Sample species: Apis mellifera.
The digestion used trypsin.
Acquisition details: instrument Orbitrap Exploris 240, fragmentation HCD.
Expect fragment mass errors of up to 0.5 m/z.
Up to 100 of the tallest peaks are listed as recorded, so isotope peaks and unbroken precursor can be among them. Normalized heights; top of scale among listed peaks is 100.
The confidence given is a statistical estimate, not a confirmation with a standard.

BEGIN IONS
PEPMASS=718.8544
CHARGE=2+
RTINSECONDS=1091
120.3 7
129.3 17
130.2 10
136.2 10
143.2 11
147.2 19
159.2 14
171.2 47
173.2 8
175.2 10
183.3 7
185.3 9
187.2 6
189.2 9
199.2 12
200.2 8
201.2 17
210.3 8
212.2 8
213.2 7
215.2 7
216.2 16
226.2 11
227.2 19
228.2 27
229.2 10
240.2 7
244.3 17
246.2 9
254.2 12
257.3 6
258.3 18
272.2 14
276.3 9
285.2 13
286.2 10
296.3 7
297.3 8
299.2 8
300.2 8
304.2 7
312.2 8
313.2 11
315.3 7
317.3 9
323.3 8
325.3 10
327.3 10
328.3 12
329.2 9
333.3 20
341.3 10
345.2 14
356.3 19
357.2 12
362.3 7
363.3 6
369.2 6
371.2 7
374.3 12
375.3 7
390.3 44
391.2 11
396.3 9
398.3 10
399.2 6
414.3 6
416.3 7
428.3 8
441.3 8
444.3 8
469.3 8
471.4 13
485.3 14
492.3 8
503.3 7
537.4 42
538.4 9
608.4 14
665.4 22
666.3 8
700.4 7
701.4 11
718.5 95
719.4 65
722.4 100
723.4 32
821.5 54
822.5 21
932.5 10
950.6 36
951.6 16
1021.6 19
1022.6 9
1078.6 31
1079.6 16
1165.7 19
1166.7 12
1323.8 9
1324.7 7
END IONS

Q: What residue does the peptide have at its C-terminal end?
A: Lysine, written K.

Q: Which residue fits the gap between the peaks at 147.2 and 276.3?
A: The interval measures 129.1 and matches glutamate (E), residue mass 129.0.

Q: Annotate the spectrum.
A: 147.2 y1; 276.3 y2; 333.3 y3; 390.3 y4; 537.4 y5; 608.4 y6; 665.4 y7; 722.4 y8; 821.5 y9; 950.6 y10; 1021.6 y11; 1078.6 y12; 1165.7 y13; 1323.8 y15; 171.2 b2; 272.2 b3; 416.3 b5; 129.3 y1-H2O; 258.3 y2-H2O; 315.3 y3-H2O; 932.5 y10-H2O; 254.2 b3-H2O; 341.3 b4-H2O; 398.3 b5-H2O; 469.3 b6-H2O; 143.2 a2; 244.3 a3; 120.3 imm F; 391.2 y4 iso1; 538.4 y5 iso1; 666.3 y7 iso1; 723.4 y8 iso1; 822.5 y9 iso1; 951.6 y10 iso1; 1022.6 y11 iso1; 1079.6 y12 iso1; 1166.7 y13 iso1; 1324.7 y15 iso1

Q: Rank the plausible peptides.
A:
- IGTSGAEVGGAFGGEK | 0.99

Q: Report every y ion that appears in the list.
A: y1, y2, y3, y4, y5, y6, y7, y8, y9, y10, y11, y12, y13 and y15.

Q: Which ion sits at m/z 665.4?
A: The ion observed at m/z 665.4 is y7. It represents the last 7 residues (GAFGGEK), charge 1+.